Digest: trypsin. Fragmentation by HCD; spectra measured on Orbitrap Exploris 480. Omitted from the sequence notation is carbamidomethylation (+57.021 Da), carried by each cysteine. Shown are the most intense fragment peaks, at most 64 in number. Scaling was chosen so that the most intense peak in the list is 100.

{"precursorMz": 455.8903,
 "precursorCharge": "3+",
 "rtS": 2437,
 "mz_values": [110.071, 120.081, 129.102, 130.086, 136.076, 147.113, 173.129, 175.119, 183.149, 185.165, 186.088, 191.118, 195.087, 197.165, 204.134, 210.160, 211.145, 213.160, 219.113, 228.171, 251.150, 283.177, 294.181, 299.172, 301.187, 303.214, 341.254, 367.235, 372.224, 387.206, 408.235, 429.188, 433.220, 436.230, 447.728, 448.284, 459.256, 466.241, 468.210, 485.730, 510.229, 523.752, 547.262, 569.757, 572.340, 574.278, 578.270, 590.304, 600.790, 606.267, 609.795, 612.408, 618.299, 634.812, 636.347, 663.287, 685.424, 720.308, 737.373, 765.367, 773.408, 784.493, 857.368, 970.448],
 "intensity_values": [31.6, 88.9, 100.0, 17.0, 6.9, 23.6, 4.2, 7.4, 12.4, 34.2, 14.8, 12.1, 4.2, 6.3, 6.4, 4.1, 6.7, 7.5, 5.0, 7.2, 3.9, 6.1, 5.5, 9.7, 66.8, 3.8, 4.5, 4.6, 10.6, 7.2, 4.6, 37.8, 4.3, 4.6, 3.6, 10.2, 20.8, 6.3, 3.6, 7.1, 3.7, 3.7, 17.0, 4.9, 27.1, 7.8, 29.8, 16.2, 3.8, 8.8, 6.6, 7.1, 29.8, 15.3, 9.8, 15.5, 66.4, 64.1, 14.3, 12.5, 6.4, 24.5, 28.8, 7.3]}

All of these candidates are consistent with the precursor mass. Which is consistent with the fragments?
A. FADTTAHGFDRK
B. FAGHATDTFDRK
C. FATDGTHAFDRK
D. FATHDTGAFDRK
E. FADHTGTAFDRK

C, namely FATDGTHAFDRK. Counting the matched b and y ions gives 6 for A, 5 for B, 10 for C, 7 for D and 6 for E.

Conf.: 99%
Marked peaks: [(147.11, "y(1)"), (303.21, "y(2)"), (636.35, "y(5)"), (773.41, "y(6)"), (387.21, "y(6)²⁺"), (466.24, "y(8)²⁺"), (523.75, "y(9)²⁺"), (574.28, "y(10)²⁺"), (609.80, "y(11)²⁺"), (219.11, "b(2)"), (129.10, "y(1)-H2O"), (130.09, "y(1)-NH3"), (600.79, "y(11)-H2O²⁺"), (191.12, "a(2)"), (110.07, "immonium H"), (120.08, "immonium F")]
Probable second peptide in the scan: KVIISAPGK (2+), giving y(2) 204.13, b(2) 228.17, y(3) 301.19, b(3) 341.25, y(4) 372.22, y(5) 459.26, y(6) 572.34, b(6) 612.41, y(7) 685.42, y(8) 784.49